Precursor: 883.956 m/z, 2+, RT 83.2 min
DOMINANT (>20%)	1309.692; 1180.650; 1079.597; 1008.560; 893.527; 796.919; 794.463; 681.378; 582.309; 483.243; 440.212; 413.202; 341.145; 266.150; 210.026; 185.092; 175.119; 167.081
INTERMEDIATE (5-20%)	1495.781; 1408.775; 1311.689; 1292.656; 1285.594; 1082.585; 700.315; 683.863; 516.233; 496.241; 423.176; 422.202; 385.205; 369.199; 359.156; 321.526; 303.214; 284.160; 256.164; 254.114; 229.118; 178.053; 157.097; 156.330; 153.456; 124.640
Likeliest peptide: SSPSVETADVLVVNGHR (prob. 99%)
Modified residues: none | Molecular formula: C74H123N23O27 | Calculated monoisotopic mass: 1765.8959 Da | Cleavages seen: 14 of 16 | Order taken from the database: G15-H16
Peak labels: {"157.097": "SP-CO internal", "167.081": "SP-H2O internal", "175.119": "y1", "185.092": "SP internal", "229.118": "VE internal", "254.114": "b3-H2O", "266.150": "PSV-H2O internal", "284.160": "PSV internal", "341.145": "b4-H2O", "359.156": "b4", "369.199": "y3", "413.202": "PSVE internal", "440.212": "b5-H2O", "483.243": "y4", "582.309": "y5", "681.378": "y6", "794.463": "y7", "796.919": "y15++", "893.527": "y8", "1008.560": "y9", "1079.597": "y10", "1180.650": "y11", "1292.656": "y12-NH3", "1309.692": "y12", "1495.781": "y14"}

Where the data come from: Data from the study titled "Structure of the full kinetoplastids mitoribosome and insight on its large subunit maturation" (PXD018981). Species listed for the study: Leishmania tarentolae and Trypanosoma cruzi cruzi. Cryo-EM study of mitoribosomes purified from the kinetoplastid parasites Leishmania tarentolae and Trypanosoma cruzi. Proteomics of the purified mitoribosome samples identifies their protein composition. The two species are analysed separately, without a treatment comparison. Peptides were generated by digestion with trypsin. Fragmentation was carried out by HCD, with Q Exactive as the instrument.